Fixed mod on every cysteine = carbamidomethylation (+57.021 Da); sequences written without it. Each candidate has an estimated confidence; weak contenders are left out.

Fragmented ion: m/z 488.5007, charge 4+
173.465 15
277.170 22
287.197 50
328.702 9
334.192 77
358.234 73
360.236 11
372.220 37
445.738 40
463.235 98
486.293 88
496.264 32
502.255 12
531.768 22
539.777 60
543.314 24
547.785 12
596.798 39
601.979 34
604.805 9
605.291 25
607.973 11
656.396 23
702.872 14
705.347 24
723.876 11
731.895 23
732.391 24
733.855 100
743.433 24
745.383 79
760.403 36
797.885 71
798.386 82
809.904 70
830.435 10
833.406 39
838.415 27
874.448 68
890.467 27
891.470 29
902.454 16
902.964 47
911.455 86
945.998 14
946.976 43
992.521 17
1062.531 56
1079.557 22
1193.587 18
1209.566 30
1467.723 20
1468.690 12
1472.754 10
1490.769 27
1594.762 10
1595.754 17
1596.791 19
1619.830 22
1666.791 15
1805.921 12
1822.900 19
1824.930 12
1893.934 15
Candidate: MKGETPVNSTM(ox)SIGQARK
ID confidence: firm, 99%
PTMs: oxidation on M11 | Formula: C79H139N25O28S2 | Calculated mass: 1949.9663 Da | Explained intensity: 80% | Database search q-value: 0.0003 | Protein: Guanine nucleotide-binding protein G(I)/G(S)/G(O) subunit gamma-3 (Gng3, P63216) | Protein's organism: Mus musculus | Observed mass: 1949.974 Da | Residues whose order the peaks leave open: T5-V7
Explained peaks:
287.197: z(2)
358.234: z(3)
486.293: z(4)
543.314: z(5)
656.396: z(6)
328.702: z(6)(2+)
743.433: z(7)
372.220: z(7)(2+)
890.467: z(8)
445.738: z(8)(2+)
496.264: z(9)(2+)
539.777: z(10)(2+)
596.798: z(11)(2+)
745.383: z(14)(2+)
809.904: z(15)(2+)
838.415: z(16)(2+)
601.979: z(17)(3+)
277.170: c(2)
334.192: c(3)
463.235: c(4)
760.403: c(7)
874.448: c(8)
1062.531: c(10)
531.768: c(10)(2+)
1209.566: c(11)
605.291: c(11)(2+)
705.347: c(13)(2+)
733.855: c(14)(2+)
1594.762: c(15)
797.885: c(15)(2+)
833.406: c(16)(2+)
911.455: c(17)(2+)
607.973: c(17)(3+)
891.470: z(8)+1
992.521: z(9)+1
1079.557: z(10)+1
1490.769: z(14)+1
798.386: c(15)(2+) isotope
1595.754: c(15) isotope

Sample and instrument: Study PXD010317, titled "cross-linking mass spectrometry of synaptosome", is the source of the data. Sample organism: Mus musculus. Sample conditions: run type: fraction series; strain: C57BL/6; material: cerebellum; extract: synaptosome fraction; treatment: DSSO cross-linking; fraction: SCX fraction 19. The proteins underwent trypsin digestion. Precursors were fragmented using ETD; instrument: LTQ Orbitrap Elite.